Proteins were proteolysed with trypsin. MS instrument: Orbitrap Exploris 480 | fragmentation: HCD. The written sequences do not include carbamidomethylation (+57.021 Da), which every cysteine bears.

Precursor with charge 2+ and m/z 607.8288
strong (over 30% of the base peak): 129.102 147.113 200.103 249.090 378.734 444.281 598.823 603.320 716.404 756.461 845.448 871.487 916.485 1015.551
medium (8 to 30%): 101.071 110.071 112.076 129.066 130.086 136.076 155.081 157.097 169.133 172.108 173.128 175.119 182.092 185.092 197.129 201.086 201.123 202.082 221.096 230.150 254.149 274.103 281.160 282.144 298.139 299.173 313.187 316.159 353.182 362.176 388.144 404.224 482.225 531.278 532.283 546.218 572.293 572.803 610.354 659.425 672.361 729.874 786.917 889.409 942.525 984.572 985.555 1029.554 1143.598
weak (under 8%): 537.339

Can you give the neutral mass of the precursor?
1213.643 Da, obtained as 2 × (m/z − 1.00728).

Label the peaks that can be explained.
y1 175.119, y4 404.224, y5 532.283, y6 603.320, y7 716.404, y8 845.448, y9 916.485, y10 1015.551, b2 200.103, b3 299.173, y3-NH3 316.159, b2-H2O 182.092, b3-H2O 281.160, b3-NH3 282.144, b4-NH3 353.182, b5-NH3 482.225, a1 101.071, a2 172.108, prec-H2O++ 598.823, int. IAQ 313.187

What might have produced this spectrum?
QAVAEIAQATGR 99%

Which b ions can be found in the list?
b2 and b3.